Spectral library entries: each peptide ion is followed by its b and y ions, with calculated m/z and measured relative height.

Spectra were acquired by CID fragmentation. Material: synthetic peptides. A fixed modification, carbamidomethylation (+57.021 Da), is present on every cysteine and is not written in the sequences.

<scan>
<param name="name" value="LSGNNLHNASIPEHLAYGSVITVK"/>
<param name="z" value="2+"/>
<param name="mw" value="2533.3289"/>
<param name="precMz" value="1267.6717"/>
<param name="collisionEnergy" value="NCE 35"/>
<mass_to_charge>460.313 486.231 559.381 599.315 646.413 703.435 736.374 834.926 850.417 866.498 921.454 937.535 944.969 968.518 988.485 1008.486 1038.019 1050.619 1082.081 1094.561 1121.570 1145.085 1167.614 1187.678 1194.619 1211.130 1218.623 1316.721 1347.665 1413.774 1484.724 1526.858 1597.808 1613.890 1668.845 1684.927 1798.970 1831.909 1888.930 1936.029 1975.962</mass_to_charge>
<I>1.0 1.0 3.0 3.0 4.0 8.0 6.0 3.0 8.0 10.0 12.0 11.0 3.0 4.0 3.0 7.0 4.0 6.0 5.0 16.0 47.0 9.0 10.0 10.0 22.0 4.0 4.0 2.0 5.0 100.0 3.0 7.0 8.0 13.0 6.0 11.0 11.0 7.0 2.0 7.0 2.0</I>
<ion>"y4+" "b5+" "y5+" "b6+" "y6+" "y7+" "b7+" "b16++" "b8+" "y8+" "b9+" "y9+" "b18++" "y18++" "b19++" "b10+" "b20++" "y10+" "y20++" "b21++" "b11+" "b22++" "y22++" "y11+" "b23++" "y23++" "b12+" "y12+" "b13+" "y13+" "b14+" "y14+" "b15+" "y15+" "b16+" "y16+" "y17+" "b17+" "b18+" "y18+" "b19+"</ion>
</scan>

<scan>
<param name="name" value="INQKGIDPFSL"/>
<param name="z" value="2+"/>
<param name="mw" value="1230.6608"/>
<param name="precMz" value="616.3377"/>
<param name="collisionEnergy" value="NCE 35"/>
<mass_to_charge>219.134 228.134 356.193 366.202 385.214 438.745 463.255 484.288 502.774 507.274 541.309 550.790 559.796 578.282 654.393 691.366 748.388 769.420 866.473 876.483 1004.541 1013.541 1118.584</mass_to_charge>
<I>9.3 7.4 9.3 3.7 1.9 3.7 72.2 16.7 9.3 16.7 20.4 46.3 33.3 70.4 64.8 7.4 14.8 100.0 5.6 13.0 16.7 25.9 3.7</I>
<ion>"y2+" "b2+" "b3+" "y3+" "b7++" "y8++" "y4+" "b4+" "y9++" "b9++" "b5+" "b10++" "y10++" "y5+" "b6+" "y6+" "y7+" "b7+" "b8+" "y8+" "y9+" "b9+" "y10+"</ion>
</scan>

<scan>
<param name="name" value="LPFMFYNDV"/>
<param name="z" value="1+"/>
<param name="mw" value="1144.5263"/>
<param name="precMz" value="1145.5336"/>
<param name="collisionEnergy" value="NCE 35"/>
<mass_to_charge>347.156 358.213 489.253 510.219 636.321 657.288 788.328 799.385 913.428 935.397 1028.455 1032.450</mass_to_charge>
<I>3.0 2.0 10.0 11.0 27.0 7.0 9.0 39.0 42.0 4.0 100.0 23.0</I>
<ion>"y3+" "b3+" "b4+" "y4+" "b5+" "y5+" "y6+" "b6+" "b7+" "y7+" "b8+" "y8+"</ion>
</scan>

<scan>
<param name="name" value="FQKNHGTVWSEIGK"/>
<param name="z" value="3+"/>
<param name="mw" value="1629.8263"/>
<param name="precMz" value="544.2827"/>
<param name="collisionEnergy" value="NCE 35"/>
<mass_to_charge>159.113 204.134 259.640 276.134 317.218 328.169 356.680 360.190 404.229 407.204 409.724 446.261 456.738 460.248 488.759 518.272 533.293 549.778 557.288 593.294 614.309 655.331 657.815 678.357 712.353 714.357 719.372 742.386 742.868 813.400 818.441 912.469 919.488 976.510</mass_to_charge>
<I>2.3 11.6 14.0 39.5 32.6 14.0 25.6 11.6 16.3 48.8 9.3 14.0 67.4 9.3 23.3 14.0 4.7 4.7 4.7 11.6 32.6 23.3 39.5 93.0 9.3 27.9 100.0 27.9 34.9 9.3 44.2 9.3 20.9 20.9</I>
<ion>"y3++" "y2+" "b4++" "b2+" "y3+" "b5++" "b6++" "y6++" "b3+" "b7++" "y7++" "y4+" "b8++" "y8++" "y9++" "b4+" "y5+" "b9++" "y10++" "b10++" "y11++" "b5+" "b11++" "y12++" "b6+" "b12++" "y6+" "y13++" "b13++" "b7+" "y7+" "b8+" "y8+" "y9+"</ion>
</scan>

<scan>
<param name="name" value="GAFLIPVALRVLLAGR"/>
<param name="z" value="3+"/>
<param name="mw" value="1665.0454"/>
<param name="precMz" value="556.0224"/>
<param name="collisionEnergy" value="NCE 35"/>
<mass_to_charge>276.134 389.218 416.262 502.302 519.827 529.346 582.882 625.903 628.414 639.424 682.445 695.966 717.963 769.461</mass_to_charge>
<I>5.0 10.0 2.0 24.0 3.0 2.0 100.0 3.0 2.0 40.0 2.0 24.0 1.0 11.0</I>
<ion>"b3+" "b4+" "y4+" "b5+" "b10++" "y5+" "y11++" "b12++" "y6+" "y12++" "b13++" "y13++" "b14++" "b8+"</ion>
</scan>

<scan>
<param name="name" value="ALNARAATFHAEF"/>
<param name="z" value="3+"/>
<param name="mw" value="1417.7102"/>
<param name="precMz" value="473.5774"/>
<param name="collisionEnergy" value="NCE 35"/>
<mass_to_charge>166.086 185.128 299.171 334.696 376.174 385.219 458.754 525.262 526.310 527.283 560.780 562.802 617.802 627.323 650.293 674.344 751.341</mass_to_charge>
<I>3.6 11.9 2.4 2.4 3.6 2.4 1.2 2.4 2.4 1.2 9.5 2.4 100.0 23.8 2.4 3.6 6.0</I>
<ion>"y1+" "b2+" "b3+" "b7++" "y6++" "b8++" "b9++" "y9++" "b5+" "b10++" "y10++" "b11++" "y11++" "b12++" "y5+" "y12++" "y6+"</ion>
</scan>

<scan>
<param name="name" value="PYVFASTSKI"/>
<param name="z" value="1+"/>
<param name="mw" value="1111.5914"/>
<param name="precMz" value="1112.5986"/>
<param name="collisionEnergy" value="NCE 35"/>
<mass_to_charge>347.229 360.192 448.277 507.260 535.309 578.297 606.346 665.329 753.414 766.377 852.483 853.409 981.504 1015.546</mass_to_charge>
<I>2.0 11.0 1.0 12.0 18.0 29.0 11.0 25.0 32.0 15.0 14.0 23.0 100.0 5.0</I>
<ion>"y3+" "b3+" "y4+" "b4+" "y5+" "b5+" "y6+" "b6+" "y7+" "b7+" "y8+" "b8+" "b9+" "y9+"</ion>
</scan>

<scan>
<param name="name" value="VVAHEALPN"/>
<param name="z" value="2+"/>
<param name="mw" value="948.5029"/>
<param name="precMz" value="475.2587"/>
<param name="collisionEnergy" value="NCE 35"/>
<mass_to_charge>230.114 343.198 409.232 607.320 720.404 751.373</mass_to_charge>
<I>69.0 5.0 13.0 6.0 100.0 3.0</I>
<ion>"y2+" "y3+" "b8++" "b6+" "b7+" "y7+"</ion>
</scan>

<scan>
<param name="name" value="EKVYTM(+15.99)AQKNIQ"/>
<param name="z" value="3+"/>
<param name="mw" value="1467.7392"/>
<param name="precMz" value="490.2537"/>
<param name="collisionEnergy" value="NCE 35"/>
<mass_to_charge>147.076 260.160 315.682 351.201 357.213 374.203 384.683 420.202 424.718 475.242 484.231 502.298 520.277 548.279 556.774 605.300 606.308 621.324 630.357 661.842 670.356 701.394 768.360 839.397 949.477</mass_to_charge>
<I>22.9 8.3 6.2 20.8 4.2 4.2 6.2 12.5 14.6 45.8 6.2 35.4 4.2 4.2 12.5 18.8 18.8 4.2 35.4 100.0 6.2 31.2 4.2 2.1 4.2</I>
<ion>"y1+" "y2+" "y5++" "y6++" "b3+" "y3+" "b6++" "b7++" "y7++" "y8++" "b8++" "y4+" "b4+" "b9++" "y9++" "b10++" "y10++" "b5+" "y5+" "b11++" "y11++" "y6+" "b6+" "b7+" "y8+"</ion>
</scan>

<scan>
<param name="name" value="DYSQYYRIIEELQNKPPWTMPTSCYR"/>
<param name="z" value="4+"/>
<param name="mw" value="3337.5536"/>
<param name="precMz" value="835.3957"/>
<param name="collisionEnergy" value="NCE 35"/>
<mass_to_charge>338.182 343.650 392.176 457.697 488.712 494.188 498.213 508.220 545.254 585.245 589.276 601.260 601.796 626.971 648.655 649.786 657.251 666.317 669.985 681.006 686.293 698.313 713.357 730.838 750.694 762.360 775.383 783.345 787.380 788.389 809.066 819.382 820.315 851.410 852.746 883.411 885.097 894.777 908.431 914.386 918.779 939.953 947.790 949.132 972.479 976.416 991.818 1001.133 1004.474 1015.434 1021.005 1055.488 1068.996 1069.531 1075.183 1089.500 1125.538 1162.571 1202.584 1213.095 1278.615 1331.627 1460.669 1573.753 1815.855</mass_to_charge>
<I>1.0 1.0 20.0 5.0 1.0 1.0 2.0 1.0 4.0 6.0 2.0 3.0 2.0 2.0 3.0 1.0 4.0 10.0 2.0 5.0 8.0 9.0 6.0 40.0 2.0 5.0 7.0 100.0 23.0 7.0 46.0 18.0 12.0 8.0 11.0 29.0 2.0 3.0 11.0 11.0 3.0 3.0 5.0 4.0 19.0 4.0 4.0 3.0 9.0 7.0 9.0 2.0 4.0 4.0 3.0 8.0 2.0 12.0 8.0 15.0 26.0 3.0 4.0 3.0 2.0</I>
<ion>"y2+" "y5++" "y6++" "y7++" "b7++" "b4+" "y3+" "y8++" "b8++" "y4+" "y14+++" "y9++" "b9++" "y15+++" "b15+++" "y10++" "b5+" "b10++" "y16+++" "b16+++" "y5+" "y11++" "b17+++" "b11++" "y18+++" "y12++" "b18+++" "y6+" "b12++" "y19+++" "b19+++" "y13++" "b6+" "b13++" "b20+++" "y14++" "b21+++" "y21+++" "b14++" "y7+" "b22+++" "y15++" "b23+++" "y22+++" "b15++" "b7+" "y23+++" "b24+++" "y16++" "y8+" "b16++" "b25+++" "y17++" "b17++" "y25+++" "b8+" "y18++" "b18++" "b9+" "b19++" "b20++" "b10+" "b11+" "b12+" "b14+"</ion>
</scan>

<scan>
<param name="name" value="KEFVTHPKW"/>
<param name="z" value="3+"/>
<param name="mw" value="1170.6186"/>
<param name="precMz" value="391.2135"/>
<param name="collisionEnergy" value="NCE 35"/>
<mass_to_charge>205.097 284.156 334.679 371.698 430.245 457.748 484.272 504.282 522.269 567.304 605.329 668.352</mass_to_charge>
<I>31.2 12.5 25.0 50.0 100.0 31.2 56.2 12.5 50.0 6.2 12.5 43.8</I>
<ion>"y1+" "y4++" "y5++" "b6++" "y3+" "y7++" "b8++" "b4+" "y8++" "y4+" "b5+" "y5+"</ion>
</scan>

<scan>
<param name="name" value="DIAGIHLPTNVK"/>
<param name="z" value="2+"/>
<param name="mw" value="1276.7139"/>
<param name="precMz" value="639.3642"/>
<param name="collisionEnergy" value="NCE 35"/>
<mass_to_charge>229.118 246.181 300.155 357.177 360.224 404.737 461.272 470.261 489.790 516.777 525.309 558.325 566.311 581.851 607.320 671.409 720.404 808.468 817.457 918.504 921.552 978.573 1032.547 1049.610 1131.616</mass_to_charge>
<I>12.0 3.0 5.0 35.0 4.0 18.0 10.0 9.0 23.0 4.0 42.0 89.0 4.0 40.0 31.0 44.0 59.0 100.0 2.0 4.0 9.0 18.0 13.0 10.0 17.0</I>
<ion>"b2+" "y2+" "b3+" "b4+" "y3+" "y7++" "y4+" "b5+" "y9++" "b10++" "y10++" "y5+" "b11++" "y11++" "b6+" "y6+" "b7+" "y7+" "b8+" "b9+" "y8+" "y9+" "b10+" "y10+" "b11+"</ion>
</scan>

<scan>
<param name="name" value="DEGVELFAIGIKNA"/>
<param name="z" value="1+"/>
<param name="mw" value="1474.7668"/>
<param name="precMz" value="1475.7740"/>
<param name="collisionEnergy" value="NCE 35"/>
<mass_to_charge>445.277 502.298 530.209 615.382 643.293 686.420 790.362 833.488 861.399 946.572 974.483 1031.504 1075.615 1144.589 1174.683 1231.704 1272.683 1360.747 1386.726</mass_to_charge>
<I>3.0 29.0 3.0 47.0 12.0 57.0 19.0 36.0 96.0 46.0 67.0 97.0 24.0 55.0 6.0 62.0 6.0 100.0 98.0</I>
<ion>"y4+" "y5+" "b5+" "y6+" "b6+" "y7+" "b7+" "y8+" "b8+" "y9+" "b9+" "b10+" "y10+" "b11+" "y11+" "y12+" "b12+" "y13+" "b13+"</ion>
</scan>

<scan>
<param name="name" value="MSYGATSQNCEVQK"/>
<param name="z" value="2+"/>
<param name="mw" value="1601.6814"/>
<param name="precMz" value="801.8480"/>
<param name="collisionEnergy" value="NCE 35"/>
<mass_to_charge>275.171 374.240 382.143 439.165 503.282 510.202 547.251 582.769 611.249 663.313 692.812 698.281 736.328 777.356 826.340 905.415 940.383 992.447 1093.494 1100.414 1164.531 1221.553 1229.456 1328.525 1384.616 1456.583 1471.648</mass_to_charge>
<I>9.0 10.0 2.0 3.0 12.0 9.0 3.0 2.0 14.0 22.0 100.0 4.0 13.0 48.0 9.0 31.0 8.0 89.0 90.0 6.0 19.0 41.0 10.0 20.0 4.0 17.0 1.0</I>
<ion>"y2+" "y3+" "b3+" "b4+" "y4+" "b5+" "y9++" "y10++" "b6+" "y5+" "y12++" "b7+" "y13++" "y6+" "b8+" "y7+" "b9+" "y8+" "y9+" "b10+" "y10+" "y11+" "b11+" "b12+" "y12+" "b13+" "y13+"</ion>
</scan>